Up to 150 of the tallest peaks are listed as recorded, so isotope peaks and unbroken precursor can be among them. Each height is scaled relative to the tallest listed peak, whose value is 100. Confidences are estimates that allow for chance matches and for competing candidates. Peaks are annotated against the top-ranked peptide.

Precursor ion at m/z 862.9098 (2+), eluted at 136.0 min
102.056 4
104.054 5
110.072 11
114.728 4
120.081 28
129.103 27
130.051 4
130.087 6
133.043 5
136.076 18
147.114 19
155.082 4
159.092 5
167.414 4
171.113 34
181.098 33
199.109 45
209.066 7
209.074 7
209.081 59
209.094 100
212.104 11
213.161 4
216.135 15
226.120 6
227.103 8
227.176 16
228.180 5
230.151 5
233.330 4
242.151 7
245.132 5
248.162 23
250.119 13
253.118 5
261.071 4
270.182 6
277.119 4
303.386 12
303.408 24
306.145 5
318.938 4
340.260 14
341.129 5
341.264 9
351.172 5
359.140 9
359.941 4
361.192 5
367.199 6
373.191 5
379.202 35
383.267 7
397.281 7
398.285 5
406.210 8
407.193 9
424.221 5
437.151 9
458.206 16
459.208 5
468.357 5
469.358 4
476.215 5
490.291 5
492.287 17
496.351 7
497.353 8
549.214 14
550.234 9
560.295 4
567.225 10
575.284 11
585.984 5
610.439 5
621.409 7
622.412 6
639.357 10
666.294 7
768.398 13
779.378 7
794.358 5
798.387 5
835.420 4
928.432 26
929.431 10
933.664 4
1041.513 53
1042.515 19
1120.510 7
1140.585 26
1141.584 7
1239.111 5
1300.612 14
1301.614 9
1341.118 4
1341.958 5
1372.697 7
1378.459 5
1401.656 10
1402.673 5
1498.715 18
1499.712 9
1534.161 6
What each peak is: 102.06 (a1) | 104.05 (imm M) | 120.08 (imm F) | 129.10 (y1-H2O) | 130.09 (y1-NH3) | 133.04 (imm C(cam)) | 147.11 (y1) | 199.11 (a2) | 209.09 (b2-H2O) | 213.16 (int VL) | 227.10 (b2) | 230.15 (y2-H2O) | 245.13 (int IM) | 248.16 (y2) | 277.12 (int EF) | 306.15 (b3-H2O) | 341.13 (int PTC(cam)-H2O) | 359.14 (int PTC(cam)) | 361.19 (y3-H2O) | 373.19 (int C(cam)VL) | 379.20 (y3) | 407.19 (b4-H2O) | 437.15 (int C(cam)EF) | 458.21 (int PTC(cam)V) | 459.21 (int PTC(cam)V M+1) | 492.29 (y4) | 550.23 (int LC(cam)EF) | 567.23 (b5-H2O) | 639.36 (y5) | 666.29 (b6-H2O) | 768.40 (y6) | 779.38 (b7-H2O) | 798.39 (y13^2) | 928.43 (y7) | 929.43 (y7 M+1) | 1041.51 (y8) | 1042.52 (y8 M+1) | 1140.59 (y9) | 1141.58 (y9 M+1) | 1300.61 (y10) | 1301.61 (y10 M+1) | 1401.66 (y11) | 1498.72 (y12) | 1499.71 (y12 M+1)
Interpretation: EPPTC(cam)VLC(cam)EFIMTK
ID confidence: secure
Also possible: n/a
PTMs: carbamidomethylation on C5 and carbamidomethylation on C8 | Chemical formula: C75H121N17O23S3 | Calculated monoisotopic mass: 1723.7983 Da | Error: +3.9 ppm | Explained intensity: 56% | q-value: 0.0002 | Species: Drosophila melanogaster | Order not shown by the fragments: none

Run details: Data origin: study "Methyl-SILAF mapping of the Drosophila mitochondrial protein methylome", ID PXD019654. This sample is of Drosophila melanogaster origin. Proteins were subjected to digestion with trypsin. MS/MS fragmentation: HCD.